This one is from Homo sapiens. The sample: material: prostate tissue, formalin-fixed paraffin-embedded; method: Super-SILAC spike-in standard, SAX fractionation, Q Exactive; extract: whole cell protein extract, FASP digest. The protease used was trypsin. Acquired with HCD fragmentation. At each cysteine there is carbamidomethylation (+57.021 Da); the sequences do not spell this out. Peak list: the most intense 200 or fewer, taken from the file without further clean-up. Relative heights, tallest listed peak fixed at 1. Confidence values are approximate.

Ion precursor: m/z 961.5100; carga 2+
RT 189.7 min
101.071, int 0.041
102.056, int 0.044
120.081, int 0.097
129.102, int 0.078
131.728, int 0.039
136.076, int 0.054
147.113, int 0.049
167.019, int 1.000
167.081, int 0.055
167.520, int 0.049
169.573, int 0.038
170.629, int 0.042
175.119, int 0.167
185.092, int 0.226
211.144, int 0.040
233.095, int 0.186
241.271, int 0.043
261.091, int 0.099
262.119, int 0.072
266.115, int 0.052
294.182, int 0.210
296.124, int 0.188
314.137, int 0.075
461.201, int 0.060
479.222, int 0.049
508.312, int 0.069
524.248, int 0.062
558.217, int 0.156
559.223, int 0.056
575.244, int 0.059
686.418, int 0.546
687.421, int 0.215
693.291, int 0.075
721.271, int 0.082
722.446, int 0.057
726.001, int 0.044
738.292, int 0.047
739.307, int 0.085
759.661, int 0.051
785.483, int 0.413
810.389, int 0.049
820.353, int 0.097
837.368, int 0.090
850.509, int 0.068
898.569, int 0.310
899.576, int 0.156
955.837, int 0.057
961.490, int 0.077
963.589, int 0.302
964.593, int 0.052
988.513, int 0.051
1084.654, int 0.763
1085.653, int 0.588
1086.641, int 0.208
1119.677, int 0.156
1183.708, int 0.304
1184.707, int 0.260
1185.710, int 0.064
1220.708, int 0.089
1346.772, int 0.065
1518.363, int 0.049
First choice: PSEFNYVWIVPITSIR at M+1 (90%)
Modifications: none | Calculated mass: 1920.0145 Da | Intensity explained: 60% | Backbone bonds with an ion: 10 of 15 | Protein's organism: Homo sapiens | Residues whose order the peaks leave open: P1-S2, P11-I15
Fragment assignments: 175.119 = y1, 686.418 = y6, 785.483 = y7, 898.569 = y8, 1084.654 = y9, 1183.708 = y10, 1346.772 = y11, 185.092 = b2, 314.137 = b3, 461.201 = b4, 575.244 = b5, 837.368 = b7, 167.081 = b2-18, 296.124 = b3-18, 558.217 = b5-17, 721.271 = b6-17, 820.353 = b7-17, 211.144 = internal-PI, 262.119 = internal-FN, 524.248 = internal-FNYV, 102.056 = imm(E), 120.081 = imm(F), 136.076 = imm(Y), 559.223 = b5-17 isotope, 687.421 = y6 isotope, 899.576 = y8 isotope, 1085.653 = y9 isotope, 1184.707 = y10 isotope, 1185.710 = y10 2nd isotope